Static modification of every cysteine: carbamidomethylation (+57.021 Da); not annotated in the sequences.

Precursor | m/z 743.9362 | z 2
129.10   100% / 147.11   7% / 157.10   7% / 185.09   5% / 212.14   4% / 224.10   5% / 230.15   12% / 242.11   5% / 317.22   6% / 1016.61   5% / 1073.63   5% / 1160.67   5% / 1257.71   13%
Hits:
* TKPSGPFGSLVVGIK [0.90]
PTMs: none
Error: +1.6 ppm
Matched intensity: 93%
Backbone bonds with an ion: 6 of 14
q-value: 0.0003
Neutral mass: 1485.858 Da
Stretches of unproven order: T1-K2, P6-V12, G13-I14
Fragment annotation: 129.10 is y1-H2O; 147.11 is y1; 212.14 is b2-H2O; 224.10 is PSG-H2O internal; 230.15 is b2; 242.11 is PSG internal; 317.22 is y3; 1016.61 is y10; 1073.63 is y11; 1160.67 is y12; 1257.71 is y13

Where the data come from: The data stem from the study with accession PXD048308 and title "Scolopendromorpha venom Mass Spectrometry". Sample details: organism: Hemiscolopendra marginata; material: whole venom; extract: tryptic digest with spiked E. coli protein standards. Digestion was done with trypsin. Which instrument? Q Exactive HF.